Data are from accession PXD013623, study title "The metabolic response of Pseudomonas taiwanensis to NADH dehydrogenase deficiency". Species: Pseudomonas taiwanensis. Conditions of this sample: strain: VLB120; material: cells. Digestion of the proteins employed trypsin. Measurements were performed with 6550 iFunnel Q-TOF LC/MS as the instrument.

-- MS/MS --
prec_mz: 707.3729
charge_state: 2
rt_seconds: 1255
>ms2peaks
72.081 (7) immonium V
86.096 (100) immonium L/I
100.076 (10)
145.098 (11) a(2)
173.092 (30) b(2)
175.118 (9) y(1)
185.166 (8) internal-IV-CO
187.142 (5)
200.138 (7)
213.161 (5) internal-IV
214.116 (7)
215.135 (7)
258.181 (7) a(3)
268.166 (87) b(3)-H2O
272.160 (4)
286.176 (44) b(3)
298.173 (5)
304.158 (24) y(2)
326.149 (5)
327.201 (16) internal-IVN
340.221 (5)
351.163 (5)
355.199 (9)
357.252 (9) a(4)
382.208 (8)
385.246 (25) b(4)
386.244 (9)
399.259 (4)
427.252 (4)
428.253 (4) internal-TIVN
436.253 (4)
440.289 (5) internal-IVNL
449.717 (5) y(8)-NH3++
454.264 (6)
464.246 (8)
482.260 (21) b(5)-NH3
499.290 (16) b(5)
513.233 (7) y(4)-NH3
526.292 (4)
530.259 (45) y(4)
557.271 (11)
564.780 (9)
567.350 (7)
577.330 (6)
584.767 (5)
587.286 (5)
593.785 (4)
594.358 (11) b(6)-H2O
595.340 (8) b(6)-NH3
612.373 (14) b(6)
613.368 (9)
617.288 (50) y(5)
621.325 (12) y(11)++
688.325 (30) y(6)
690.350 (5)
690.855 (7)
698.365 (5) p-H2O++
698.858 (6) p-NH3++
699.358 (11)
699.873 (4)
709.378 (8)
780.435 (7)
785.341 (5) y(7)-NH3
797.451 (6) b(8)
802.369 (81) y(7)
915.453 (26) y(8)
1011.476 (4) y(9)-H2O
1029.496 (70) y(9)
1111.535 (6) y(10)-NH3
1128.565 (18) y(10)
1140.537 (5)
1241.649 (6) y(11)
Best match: ATIVNLNASPEER (confidence 0.90)
Theoretical neutral mass: 1412.7260 Da; Error: +3.7 ppm; Share of listed intensity explained: 79%; Bonds covered: 10 of 12; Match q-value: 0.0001; Protein match: Small ribosomal subunit protein uS14 (rpsN, A0ABR6VDG1); Precursor neutral mass: 1412.731 Da; Order not fixed by the main ion series: A1-T2, P10-E11